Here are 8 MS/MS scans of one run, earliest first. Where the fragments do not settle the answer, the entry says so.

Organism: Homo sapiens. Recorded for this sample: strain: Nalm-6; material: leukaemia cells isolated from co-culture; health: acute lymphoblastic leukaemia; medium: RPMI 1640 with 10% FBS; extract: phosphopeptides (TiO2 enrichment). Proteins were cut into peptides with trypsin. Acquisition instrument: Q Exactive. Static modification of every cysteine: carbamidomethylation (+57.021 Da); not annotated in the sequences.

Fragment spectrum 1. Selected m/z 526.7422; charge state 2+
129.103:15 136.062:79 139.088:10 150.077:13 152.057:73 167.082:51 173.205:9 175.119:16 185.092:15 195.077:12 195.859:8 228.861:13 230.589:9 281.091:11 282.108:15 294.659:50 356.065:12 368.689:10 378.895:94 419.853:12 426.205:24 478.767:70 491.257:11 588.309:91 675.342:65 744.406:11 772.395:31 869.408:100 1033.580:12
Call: LS[+79.9663]PSPTSQR
Probability correct: 99%
Not ruled out: none found
Chemical formula: C40H70N13O18P; Precursor error: -0.1 ppm; Intensity explained: 29%; Backbone bonds with an ion: 5 of 8; Measured neutral mass: 1051.470 Da; Residues the ladder does not order: L1-S2, T6-Q8
Assigned peaks:
ion	m/z
y1	175.119
y4	491.257
y5	588.309
y5++	294.659
y6	675.342
y7	772.395
b2	281.091

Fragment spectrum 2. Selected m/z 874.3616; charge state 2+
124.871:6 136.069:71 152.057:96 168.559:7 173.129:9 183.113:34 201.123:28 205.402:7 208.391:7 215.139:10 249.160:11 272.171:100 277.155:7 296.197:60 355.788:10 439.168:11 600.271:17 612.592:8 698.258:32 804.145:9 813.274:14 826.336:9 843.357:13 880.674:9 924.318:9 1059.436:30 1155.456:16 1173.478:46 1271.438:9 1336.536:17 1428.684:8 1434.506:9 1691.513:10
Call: VTLYNTDQDGSDS[+79.9663]PR
Probability correct: 99%
Not ruled out: none found
Chemical formula: C68H107N20O32P; Precursor error: -0.7 ppm; Intensity explained: 63%; Backbone bonds with an ion: 7 of 14; Measured neutral mass: 1746.709 Da; Residues the ladder does not order: V1-T2, N5-Q8, G10-D12, P14-R15
Assigned peaks:
ion	m/z
y2	272.171
y3	439.168
y6	698.258
y7	813.274
y11	1271.438
y12	1434.506
b2	201.123
y6-H3PO4	600.271
y8-H3PO4	843.357
y8-NH3	924.318
y10-H3PO4	1059.436
y11-H3PO4	1173.478
y12-H3PO4	1336.536
b2-H2O	183.113
b3-H2O	296.197
a2	173.129
int(TL)	215.139
int(LY-CO)	249.160
int(LY)	277.155

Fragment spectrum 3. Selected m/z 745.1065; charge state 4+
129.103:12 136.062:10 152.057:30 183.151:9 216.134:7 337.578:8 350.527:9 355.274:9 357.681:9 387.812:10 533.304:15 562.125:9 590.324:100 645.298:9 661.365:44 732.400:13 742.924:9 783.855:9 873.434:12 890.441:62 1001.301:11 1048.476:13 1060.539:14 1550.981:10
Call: SKSYNT[+79.9663]PLLNPVQEHEAEGAAAGGTSIR
Probability correct: 60%
Not ruled out: SKS[+79.9663]YNTPLLNPVQEHEAEGAAAGGTSIR, 20%; anything else, 20%
Measured neutral mass: 2976.397 Da
Assigned peaks, taking the likeliest candidate:
ion	m/z
y5	533.304
y6	590.324
y7	661.365
y8	732.400
y12	1060.539
y18++	890.441
b2	216.134
y16-NH3++	783.855

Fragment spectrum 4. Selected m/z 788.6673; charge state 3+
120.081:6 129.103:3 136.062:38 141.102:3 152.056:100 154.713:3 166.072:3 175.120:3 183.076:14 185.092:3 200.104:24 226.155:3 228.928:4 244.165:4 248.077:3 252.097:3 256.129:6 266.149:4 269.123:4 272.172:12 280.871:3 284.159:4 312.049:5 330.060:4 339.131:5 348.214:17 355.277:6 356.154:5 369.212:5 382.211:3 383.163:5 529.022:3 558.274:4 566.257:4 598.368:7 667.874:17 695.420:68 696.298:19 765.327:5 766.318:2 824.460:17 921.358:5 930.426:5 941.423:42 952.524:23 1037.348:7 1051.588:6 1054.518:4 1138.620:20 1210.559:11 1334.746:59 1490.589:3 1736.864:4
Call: LPASPSGSEDLSSVSSS[+79.9663]PTSS[+79.9663]PK
Probability correct: 65%
Not ruled out: LPASPSGSEDLSSVSSS[+79.9663]PTS[+79.9663]SPK, 15%; anything else, 20%
Measured neutral mass: 2362.980 Da
Assigned peaks, taking the likeliest candidate:
ion	m/z
y2	244.165
y6	696.298
y9	1037.348
b4	369.212
b10	941.423
b11	1054.518
y1-H2O	129.103
y2-H2O	226.155
y7-H3PO4	765.327
y7-H3PO4++	383.163
b13-H2O	1210.559

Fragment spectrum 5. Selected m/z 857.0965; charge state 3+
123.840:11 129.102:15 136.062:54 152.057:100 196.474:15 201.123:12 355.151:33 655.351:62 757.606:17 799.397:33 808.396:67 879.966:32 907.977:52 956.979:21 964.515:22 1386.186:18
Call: TVQSQIGPPLTDS[+79.9663]RPLGSPPNATR
Probability correct: 25%
Not ruled out: TVQSQIGPPLT[+79.9663]DSRPLGSPPNATR, 20%; TVQSQIGPPLTDSRPLGS[+79.9663]PPNATR, 15%; anything else, 40%
Measured neutral mass: 2568.268 Da
Assigned peaks, taking the likeliest candidate:
ion	m/z
y6	655.351
y8	799.397
y18++	956.979
b2	201.123
y18-H3PO4++	907.977
y19-H3PO4++	964.515

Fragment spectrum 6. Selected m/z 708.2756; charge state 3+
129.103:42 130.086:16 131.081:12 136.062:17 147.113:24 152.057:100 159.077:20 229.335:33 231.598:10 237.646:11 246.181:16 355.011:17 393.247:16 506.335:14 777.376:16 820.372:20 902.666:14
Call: ASES[+79.9663]S[+79.9663]SEEKDDYEIFVK
Probability correct: 20%
Not ruled out: ASESS[+79.9663]S[+79.9663]EEKDDYEIFVK, 20%; ASES[+79.9663]SS[+79.9663]EEKDDYEIFVK, 20%; ASESS[+79.9663]SEEKDDY[+79.9663]EIFVK, 10%; anything else, 30%
Measured neutral mass: 2121.805 Da
Assigned peaks, taking the likeliest candidate:
ion	m/z
y1	147.113
y2	246.181
y3	393.247
y4	506.335
b2	159.077
y1-H2O	129.103
y1-NH3	130.086
a2	131.081

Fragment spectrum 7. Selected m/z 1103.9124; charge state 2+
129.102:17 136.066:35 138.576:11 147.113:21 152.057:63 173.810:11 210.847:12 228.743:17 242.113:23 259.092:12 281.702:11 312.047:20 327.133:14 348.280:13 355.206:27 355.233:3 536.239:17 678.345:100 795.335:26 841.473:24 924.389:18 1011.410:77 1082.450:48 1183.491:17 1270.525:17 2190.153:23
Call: SATLS[+79.9663]S[+79.9663]TESTASEMQEEMK
Probability correct: 15%
Not ruled out: SAT[+79.9663]LSS[+79.9663]TESTASEMQEEMK, 15%; SAT[+79.9663]LS[+79.9663]STESTASEMQEEMK, 15%; S[+79.9663]ATLS[+79.9663]STESTASEMQEEMK, 10%; anything else, 45%
Measured neutral mass: 2205.810 Da
Assigned peaks, taking the likeliest candidate:
ion	m/z
y1	147.113
y4	536.239
y6	795.335
y7	924.389
y8	1011.410
y9	1082.450
y10	1183.491
y11	1270.525
y1-H2O	129.102
b3-H2O	242.113

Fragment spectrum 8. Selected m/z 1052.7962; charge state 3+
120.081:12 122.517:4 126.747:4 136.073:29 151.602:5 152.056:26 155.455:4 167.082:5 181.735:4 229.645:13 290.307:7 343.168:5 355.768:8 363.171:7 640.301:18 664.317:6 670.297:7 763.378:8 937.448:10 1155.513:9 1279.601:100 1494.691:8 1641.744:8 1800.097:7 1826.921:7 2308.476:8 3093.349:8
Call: VS[+79.9663]PSSTEADGELYVFNTPSGTSSVETQMR
Probability correct: 50%
Not ruled out: VSPS[+79.9663]STEADGELYVFNTPSGTSSVETQMR, 15%; VSPSS[+79.9663]TEADGELYVFNTPSGTSSVETQMR, 15%; VSPSST[+79.9663]EADGELYVFNTPSGTSSVETQMR, 5%; anything else, 15%
Measured neutral mass: 3155.367 Da
Assigned peaks, taking the likeliest candidate:
ion	m/z
y5	664.317
y6	763.378
y8	937.448
y12	1279.601
y12++	640.301
y14	1494.691
y15	1641.744
b7-H3PO4	670.297
b12-H3PO4	1155.513
imm(F)	120.081
imm(Y)	136.073